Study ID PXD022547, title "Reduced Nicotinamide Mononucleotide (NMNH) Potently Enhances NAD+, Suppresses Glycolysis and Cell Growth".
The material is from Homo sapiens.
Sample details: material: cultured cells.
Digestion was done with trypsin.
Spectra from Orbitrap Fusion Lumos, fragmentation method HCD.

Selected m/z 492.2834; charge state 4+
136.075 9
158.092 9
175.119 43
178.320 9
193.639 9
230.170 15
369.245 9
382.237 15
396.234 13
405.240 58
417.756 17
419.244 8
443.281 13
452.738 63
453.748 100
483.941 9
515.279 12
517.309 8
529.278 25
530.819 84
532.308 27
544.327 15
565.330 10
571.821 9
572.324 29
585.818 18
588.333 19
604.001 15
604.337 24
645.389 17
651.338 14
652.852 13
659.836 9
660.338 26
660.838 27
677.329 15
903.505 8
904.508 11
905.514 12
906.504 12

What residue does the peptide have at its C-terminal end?
Arginine, R.

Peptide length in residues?
The peptide has 12 residues.

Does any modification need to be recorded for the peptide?
The answer is yes: a TMT 6/10/11-plex tag on the N-terminus, deamidation on N5 and a TMT 6/10/11-plex tag on K7.

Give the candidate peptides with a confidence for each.
1) (tmt)-RYLEN(deam)GK(tmt)ETLQR | 0.99

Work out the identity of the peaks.
b5++ (453.748), y7++ (530.819), y1 (175.119), b2-NH3 (532.308), y8++ (588.333), b3-NH3 (645.389), intact tag (230.170), int. GK(tmt)E (544.327), b4++ (396.234), y9++ (652.852), y1-NH3 (158.092), b8+++ (483.941), b1++ (193.639), imm(Y) (136.075), y4 (517.309)